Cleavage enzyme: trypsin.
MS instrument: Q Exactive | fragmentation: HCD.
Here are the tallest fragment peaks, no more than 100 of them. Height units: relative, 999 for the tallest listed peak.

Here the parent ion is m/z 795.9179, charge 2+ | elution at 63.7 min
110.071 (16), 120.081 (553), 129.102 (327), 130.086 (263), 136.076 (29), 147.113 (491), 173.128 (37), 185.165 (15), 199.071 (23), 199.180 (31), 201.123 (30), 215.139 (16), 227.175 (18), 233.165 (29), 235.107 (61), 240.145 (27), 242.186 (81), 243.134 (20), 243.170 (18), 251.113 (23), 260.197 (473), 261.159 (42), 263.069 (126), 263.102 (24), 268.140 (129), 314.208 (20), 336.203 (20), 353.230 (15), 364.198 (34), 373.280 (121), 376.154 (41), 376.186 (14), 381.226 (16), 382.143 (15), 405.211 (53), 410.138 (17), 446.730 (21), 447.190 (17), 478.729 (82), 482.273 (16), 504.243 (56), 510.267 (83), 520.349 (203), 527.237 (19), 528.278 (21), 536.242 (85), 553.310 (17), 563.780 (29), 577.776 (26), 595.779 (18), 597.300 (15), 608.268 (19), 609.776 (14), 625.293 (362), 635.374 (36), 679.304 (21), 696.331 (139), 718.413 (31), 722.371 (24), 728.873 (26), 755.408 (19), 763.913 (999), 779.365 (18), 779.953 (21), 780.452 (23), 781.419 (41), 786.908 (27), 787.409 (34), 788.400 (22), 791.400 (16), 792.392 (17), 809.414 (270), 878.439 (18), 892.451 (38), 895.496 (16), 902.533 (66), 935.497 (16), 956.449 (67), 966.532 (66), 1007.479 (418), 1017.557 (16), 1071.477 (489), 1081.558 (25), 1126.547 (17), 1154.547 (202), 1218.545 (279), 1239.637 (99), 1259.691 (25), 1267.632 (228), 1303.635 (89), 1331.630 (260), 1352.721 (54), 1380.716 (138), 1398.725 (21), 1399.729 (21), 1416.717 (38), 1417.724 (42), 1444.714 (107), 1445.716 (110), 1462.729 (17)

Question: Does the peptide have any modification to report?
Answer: Yes. The peptide carries the following: cyclisation to pyroglutamate on the N-terminus and oxidation on M8.

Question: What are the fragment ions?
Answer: [(120.081, "immonium F"), (129.102, "y(1)-H2O"), (130.086, "y(1)-NH3"), (147.113, "y(1)"), (199.180, "int. LL-CO"), (215.139, "int. IE-CO"), (227.175, "int. LL"), (233.165, "int. FL-CO"), (235.107, "int. DF-CO"), (240.145, "a(2)"), (242.186, "y(2)-H2O"), (243.134, "int. IE"), (243.170, "y(2)-NH3"), (251.113, "b(2)-NH3"), (260.197, "y(2)"), (261.159, "int. FL"), (263.069, "int. M[Oxidation]D"), (263.102, "int. DF"), (268.140, "b(2)"), (353.230, "a(3)"), (364.198, "b(3)-NH3"), (373.280, "y(3)"), (376.154, "int. LM[Oxidation]D"), (376.186, "int. DFL"), (381.226, "b(3)"), (405.211, "b(7)^2+"), (410.138, "int. M[Oxidation]DF"), (447.190, "int. DALM[Oxidation]"), (478.729, "b(8)^2+"), (482.273, "a(4)"), (510.267, "b(4)"), (520.349, "y(4)"), (527.237, "b(9)-H2O^2+"), (536.242, "b(9)^2+"), (597.300, "a(5)"), (608.268, "b(5)-NH3"), (609.776, "b(10)^2+"), (625.293, "b(5)"), (635.374, "y(5)"), (679.304, "b(6)-NH3"), (696.331, "b(6)"), (718.413, "y(6)-CH4SO"), (763.913, "precursor-CH4SO^2+"), (781.419, "a(7)"), (786.908, "precursor-H2O^2+"), (787.409, "precursor-H2O^2+ isotope"), (791.400, "b(7)-H2O"), (792.392, "b(7)-NH3"), (809.414, "b(7)"), (892.451, "b(8)-CH4SO"), (895.496, "y(7)"), (902.533, "y(8)-CH4SO"), (956.449, "b(8)"), (966.532, "y(8)"), (1007.479, "b(9)-CH4SO"), (1017.557, "y(9)-CH4SO"), (1071.477, "b(9)"), (1081.558, "y(9)"), (1154.547, "b(10)-CH4SO"), (1218.545, "b(10)"), (1259.691, "y(11)-CH4SO"), (1267.632, "b(11)-CH4SO"), (1303.635, "a(11)"), (1331.630, "b(11)"), (1380.716, "b(12)-CH4SO"), (1416.717, "a(12)"), (1417.724, "a(12) isotope"), (1444.714, "b(12)"), (1445.716, "b(12) isotope")]

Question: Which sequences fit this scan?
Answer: [Gln->pyro-Glu]-QRIEDALM[Oxidation]DFLLK (99%)

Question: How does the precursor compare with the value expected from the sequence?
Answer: Since the calculated m/z is 795.9134, the error works out to +5.6 ppm.